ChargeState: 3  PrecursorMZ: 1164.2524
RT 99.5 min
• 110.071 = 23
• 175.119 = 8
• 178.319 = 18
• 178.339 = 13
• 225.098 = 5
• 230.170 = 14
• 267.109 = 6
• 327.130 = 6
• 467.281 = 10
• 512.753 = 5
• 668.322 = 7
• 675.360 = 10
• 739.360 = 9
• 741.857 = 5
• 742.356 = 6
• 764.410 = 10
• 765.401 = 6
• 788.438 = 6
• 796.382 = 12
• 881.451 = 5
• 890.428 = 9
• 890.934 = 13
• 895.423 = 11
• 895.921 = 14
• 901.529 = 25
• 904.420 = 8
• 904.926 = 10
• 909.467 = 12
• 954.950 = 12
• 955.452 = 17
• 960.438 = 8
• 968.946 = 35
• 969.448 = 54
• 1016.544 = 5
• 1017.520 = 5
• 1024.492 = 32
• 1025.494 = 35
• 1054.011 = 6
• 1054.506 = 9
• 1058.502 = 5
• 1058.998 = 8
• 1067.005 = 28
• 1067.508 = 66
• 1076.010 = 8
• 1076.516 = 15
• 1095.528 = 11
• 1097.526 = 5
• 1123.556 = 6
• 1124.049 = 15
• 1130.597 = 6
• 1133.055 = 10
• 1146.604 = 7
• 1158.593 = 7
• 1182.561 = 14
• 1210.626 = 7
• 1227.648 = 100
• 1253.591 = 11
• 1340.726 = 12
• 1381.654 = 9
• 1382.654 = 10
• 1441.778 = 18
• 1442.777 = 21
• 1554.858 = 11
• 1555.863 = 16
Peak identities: 175.119 y(1); 675.360 y(6); 788.438 y(7); 901.529 y(8); 1016.544 y(9); 1130.597 y(10); 1227.648 y(11); 1340.726 y(12); 1441.778 y(13); 1554.858 y(14); 668.322 b(3); 739.360 b(4); 796.382 b(5); 909.467 b(6); 1024.492 b(7); 1095.528 b(8); 1182.561 b(9); 1253.591 b(10); 1381.654 b(11); 904.420 b(15) 2+; 968.946 b(16) 2+; 1025.494 b(17) 2+; 1076.010 b(18) 2+; 1210.626 y(11)-NH3; 895.423 b(15)-H2O 2+; 960.438 b(16)-NH3 2+; 1067.005 b(18)-H2O 2+; 1123.556 b(19)-H2O 2+; 1124.049 b(19)-NH3 2+; 225.098 internal SH; 267.109 internal HE; 327.130 internal PND; 110.071 Imm-H; 230.170 intact tag; 895.921 b(15)-H2O 2+ iso1; 904.926 b(15) 2+ iso1; 969.448 b(16) 2+ iso1; 1067.508 b(18)-H2O 2+ iso1; 1076.516 b(18) 2+ iso1; 1382.654 b(11) iso1; 1442.777 y(13) iso1; 1555.863 y(14) iso1
Likeliest peptide: (tmt)-GYW(diox)AGLDASAQTTSHELTIPNDLIGC(cam)IIGR (85%); or something unlisted (15%)
PTMs: a TMT 6/10/11-plex tag on the N-terminus, dioxidation on W3 and carbamidomethylation on C26
Calculated mass: 3489.7401 Da
Precursor mass error: -1.4 ppm
Intensity explained: 79%
Backbone bonds with an ion: 20 of 29
Observed mass: 3489.735 Da

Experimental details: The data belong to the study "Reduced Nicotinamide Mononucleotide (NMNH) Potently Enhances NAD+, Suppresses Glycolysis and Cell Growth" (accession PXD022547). Sample organism: Homo sapiens. Cleaved with trypsin. Setup: Orbitrap Fusion Lumos, HCD.